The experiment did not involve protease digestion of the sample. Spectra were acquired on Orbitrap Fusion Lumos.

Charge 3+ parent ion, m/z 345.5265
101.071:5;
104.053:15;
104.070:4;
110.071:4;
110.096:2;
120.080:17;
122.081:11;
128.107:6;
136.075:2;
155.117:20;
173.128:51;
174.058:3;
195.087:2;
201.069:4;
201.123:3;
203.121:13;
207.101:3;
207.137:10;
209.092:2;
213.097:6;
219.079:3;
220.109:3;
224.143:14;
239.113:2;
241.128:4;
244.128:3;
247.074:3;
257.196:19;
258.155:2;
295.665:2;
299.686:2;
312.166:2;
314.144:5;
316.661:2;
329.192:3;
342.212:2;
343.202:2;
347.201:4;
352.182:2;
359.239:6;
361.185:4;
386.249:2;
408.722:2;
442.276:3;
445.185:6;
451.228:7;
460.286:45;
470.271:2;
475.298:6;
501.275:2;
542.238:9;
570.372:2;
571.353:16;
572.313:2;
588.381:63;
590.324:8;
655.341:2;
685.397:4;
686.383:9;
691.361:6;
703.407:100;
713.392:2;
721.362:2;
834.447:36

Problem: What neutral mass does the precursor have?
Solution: From (m/z − 1.00728) × 3 we get 1033.558 Da.

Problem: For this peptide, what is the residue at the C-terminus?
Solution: L/I, leucine or isoleucine.

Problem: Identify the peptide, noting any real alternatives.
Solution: TVMDKTRAL
Confidence in the match: 90%
Alternative assignments: SLLQRSMSL (prob. 5%)
More than one peptide fits the precursor and some of the fragments.

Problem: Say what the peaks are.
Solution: 359.239 -> y3, 460.286 -> y4, 588.381 -> y5, 703.407 -> y6, 834.447 -> y7, 201.123 -> b2, 342.212 -> y3-NH3, 442.276 -> y4-H2O, 570.372 -> y5-H2O, 571.353 -> y5-NH3, 685.397 -> y6-H2O, 686.383 -> y6-NH3, 343.202 -> y6-H2O++, 408.722 -> y7-H2O++, 173.128 -> a2, 219.079 -> MD-CO internal, 244.128 -> DK internal, 247.074 -> MD internal, 258.155 -> TR internal, 329.192 -> TRA internal, 386.249 -> KTR internal, 501.275 -> DKTR internal, 104.053 -> immonium M

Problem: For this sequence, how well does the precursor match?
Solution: Calculated m/z 345.5269 implies an error of -1.3 ppm.

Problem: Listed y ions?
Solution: y3, y4, y5, y6 and y7.